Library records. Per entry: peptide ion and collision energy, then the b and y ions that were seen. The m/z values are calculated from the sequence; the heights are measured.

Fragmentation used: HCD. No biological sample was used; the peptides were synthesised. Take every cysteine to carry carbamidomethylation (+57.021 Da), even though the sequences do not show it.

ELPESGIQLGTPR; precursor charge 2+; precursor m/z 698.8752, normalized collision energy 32
175.119 : 40 = y1
243.134 : 70 = b2
272.172 : 190 = y2
373.219 : 70 = y3
430.241 : 270 = y4
543.325 : 220 = y5
577.812 : 999 = y11^2
613.283 : 20 = b6
634.354 : 20 = y12^2
671.383 : 370 = y6
726.367 : 20 = b7
784.468 : 80 = y7
841.489 : 250 = y8
854.425 : 10 = b8
928.521 : 649 = y9
1057.564 : 230 = y10
1154.616 : 360 = y11

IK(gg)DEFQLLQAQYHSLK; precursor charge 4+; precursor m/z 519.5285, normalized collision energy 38
147.113 : 440 = y1
260.197 : 120 = y2
347.229 : 430 = y3
356.229 : 150 = b2
374.187 : 40 = b5^2
423.727 : 110 = y7^2
471.256 : 140 = b3
484.288 : 559 = y4
487.756 : 130 = y8^2
544.298 : 170 = y9^2
600.299 : 669 = b4
600.840 : 40 = y10^2
647.351 : 519 = y5
747.367 : 400 = b5
775.410 : 330 = y6
846.447 : 999 = y7
875.426 : 270 = b6
974.505 : 290 = y8
988.510 : 50 = b7
1087.589 : 110 = y9

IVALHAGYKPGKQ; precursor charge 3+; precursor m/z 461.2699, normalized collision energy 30
147.076 : 170 = y1
213.160 : 280 = b2
215.126 : 40 = y4^2
275.171 : 50 = y2
284.197 : 60 = b3
332.193 : 30 = y3
360.706 : 20 = y6^2
424.735 : 30 = y8^2
429.246 : 400 = y4
477.282 : 20 = b9^2
493.264 : 999 = y9^2
549.806 : 170 = y10^2
557.341 : 50 = y5
585.325 : 899 = y11^2
618.367 : 20 = b12^2
634.859 : 539 = y12^2
720.404 : 30 = y6
777.425 : 270 = y7
848.462 : 340 = y8
985.521 : 60 = y9

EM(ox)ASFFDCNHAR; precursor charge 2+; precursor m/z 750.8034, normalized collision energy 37
175.119 : 484 = y1
246.156 : 263 = y2
277.085 : 305 = b2
348.122 : 53 = b3
383.215 : 189 = y3
386.661 : 42 = y6^2
460.196 : 147 = y7^2
497.258 : 168 = y4
657.289 : 999 = y5
772.315 : 736 = y6
919.384 : 967 = y7
1066.452 : 558 = y8
1153.484 : 473 = y9
1224.521 : 421 = y10

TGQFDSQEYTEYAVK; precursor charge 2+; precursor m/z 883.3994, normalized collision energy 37
147.113 : 500 = y1
159.076 : 629 = b2
246.181 : 440 = y2
287.135 : 999 = b3
317.218 : 460 = y3
434.203 : 120 = b4
480.282 : 709 = y4
549.230 : 90 = b5
609.324 : 260 = y5
636.262 : 40 = b6
710.372 : 370 = y6
764.321 : 30 = b7
873.435 : 350 = y7
893.364 : 40 = b8
1002.478 : 250 = y8
1130.536 : 80 = y9
1217.568 : 190 = y10
1332.595 : 160 = y11
1479.664 : 90 = y12